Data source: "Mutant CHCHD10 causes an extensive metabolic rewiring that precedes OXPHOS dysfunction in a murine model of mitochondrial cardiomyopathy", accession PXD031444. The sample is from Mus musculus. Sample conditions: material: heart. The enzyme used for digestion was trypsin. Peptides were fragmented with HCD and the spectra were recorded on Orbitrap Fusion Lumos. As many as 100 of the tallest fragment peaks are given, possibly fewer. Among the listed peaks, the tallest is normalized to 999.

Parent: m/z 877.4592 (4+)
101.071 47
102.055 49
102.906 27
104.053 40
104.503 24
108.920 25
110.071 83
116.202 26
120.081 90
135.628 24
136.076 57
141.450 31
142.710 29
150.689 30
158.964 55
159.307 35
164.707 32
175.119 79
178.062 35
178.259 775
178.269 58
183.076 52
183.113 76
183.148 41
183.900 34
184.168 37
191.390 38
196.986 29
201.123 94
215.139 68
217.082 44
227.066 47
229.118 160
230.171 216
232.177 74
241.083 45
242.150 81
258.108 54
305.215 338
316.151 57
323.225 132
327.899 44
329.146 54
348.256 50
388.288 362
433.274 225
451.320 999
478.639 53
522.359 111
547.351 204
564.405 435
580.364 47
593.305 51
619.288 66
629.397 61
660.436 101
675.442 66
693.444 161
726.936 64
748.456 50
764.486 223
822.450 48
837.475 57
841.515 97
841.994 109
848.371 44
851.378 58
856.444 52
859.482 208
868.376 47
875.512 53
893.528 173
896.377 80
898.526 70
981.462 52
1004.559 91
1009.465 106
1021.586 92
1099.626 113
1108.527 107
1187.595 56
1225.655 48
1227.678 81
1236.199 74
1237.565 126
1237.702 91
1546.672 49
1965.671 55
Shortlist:
- LDSAEDQHLVEMEDTLNK(tmtpro)LQEAEIK(tmtpro) (confidence 0.99)
Molecular formula: C138[13C]14H250N34[15N]4O53S
Explained intensity: 44%
Cleavages seen: 12 of 24
Protein's organism: Mus musculus
Observed mass: 3505.808 Da
Peaks accounted for:
451.320 → y1
564.405 → y2
693.444 → y3
764.486 → y4
893.528 → y5
1021.586 → y6
229.118 → b2
316.151 → b3
896.377 → b8
1009.465 → b9
1108.527 → b10
1237.565 → b11
619.288 → b11^2
675.442 → y3-18
875.512 → y5-18
1004.559 → y6-17
848.371 → b15-18^2
201.123 → a2
868.376 → a8
981.462 → a9
329.146 → int(QEA)
660.436 → int(LNK(tmtpro))
101.071 → imm. Q
102.055 → imm. E
104.053 → imm. M
110.071 → imm. H
305.215 → cleaved tag